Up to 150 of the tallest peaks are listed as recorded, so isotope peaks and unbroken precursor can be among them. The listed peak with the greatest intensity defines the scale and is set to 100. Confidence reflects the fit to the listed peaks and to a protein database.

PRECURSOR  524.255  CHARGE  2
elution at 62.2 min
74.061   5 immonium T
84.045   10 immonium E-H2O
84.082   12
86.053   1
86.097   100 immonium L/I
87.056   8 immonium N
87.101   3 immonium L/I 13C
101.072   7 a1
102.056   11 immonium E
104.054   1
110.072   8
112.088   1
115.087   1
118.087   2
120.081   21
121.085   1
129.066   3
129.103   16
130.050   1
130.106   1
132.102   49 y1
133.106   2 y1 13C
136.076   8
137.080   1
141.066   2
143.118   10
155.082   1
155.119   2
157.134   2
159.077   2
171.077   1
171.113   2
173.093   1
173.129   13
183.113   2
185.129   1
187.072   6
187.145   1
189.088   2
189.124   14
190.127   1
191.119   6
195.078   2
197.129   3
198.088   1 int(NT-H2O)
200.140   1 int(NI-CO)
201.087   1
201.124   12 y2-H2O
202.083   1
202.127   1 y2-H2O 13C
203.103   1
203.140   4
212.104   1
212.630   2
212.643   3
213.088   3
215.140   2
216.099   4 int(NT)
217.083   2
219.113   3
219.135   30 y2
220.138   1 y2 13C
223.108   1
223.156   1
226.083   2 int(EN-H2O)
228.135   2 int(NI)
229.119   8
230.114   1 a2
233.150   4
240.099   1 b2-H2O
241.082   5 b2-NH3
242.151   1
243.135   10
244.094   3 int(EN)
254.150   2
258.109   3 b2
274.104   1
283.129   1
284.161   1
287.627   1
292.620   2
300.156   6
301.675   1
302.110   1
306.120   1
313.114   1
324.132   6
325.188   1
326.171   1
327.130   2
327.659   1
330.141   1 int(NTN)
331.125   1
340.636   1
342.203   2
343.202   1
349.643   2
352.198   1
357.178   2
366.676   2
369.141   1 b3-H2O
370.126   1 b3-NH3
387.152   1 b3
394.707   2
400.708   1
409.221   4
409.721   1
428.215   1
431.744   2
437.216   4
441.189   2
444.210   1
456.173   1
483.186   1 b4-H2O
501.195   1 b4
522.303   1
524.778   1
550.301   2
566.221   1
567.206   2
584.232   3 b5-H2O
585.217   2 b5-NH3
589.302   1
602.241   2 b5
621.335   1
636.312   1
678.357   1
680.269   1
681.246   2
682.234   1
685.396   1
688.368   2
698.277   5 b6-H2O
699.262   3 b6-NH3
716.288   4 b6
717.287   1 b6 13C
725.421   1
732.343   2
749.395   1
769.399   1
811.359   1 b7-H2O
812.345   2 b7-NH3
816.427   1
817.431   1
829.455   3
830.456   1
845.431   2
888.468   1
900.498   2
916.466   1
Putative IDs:
1) QEENTNISL	very strong
Chemical formula: C42H70N12O19; Bonds covered: 7 of 8; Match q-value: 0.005; Protein: PDZ domain-containing protein 4 (PDZD4, Q76G19); Location: 201-209; Precursor neutral mass: 1046.495 Da

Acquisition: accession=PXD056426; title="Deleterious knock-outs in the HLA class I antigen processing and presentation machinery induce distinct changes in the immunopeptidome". The sample was taken from Homo sapiens. Proteolytic digestion was not part of the sample preparation. For these measurements the instrument was Q Exactive HF and fragmentation was done by HCD.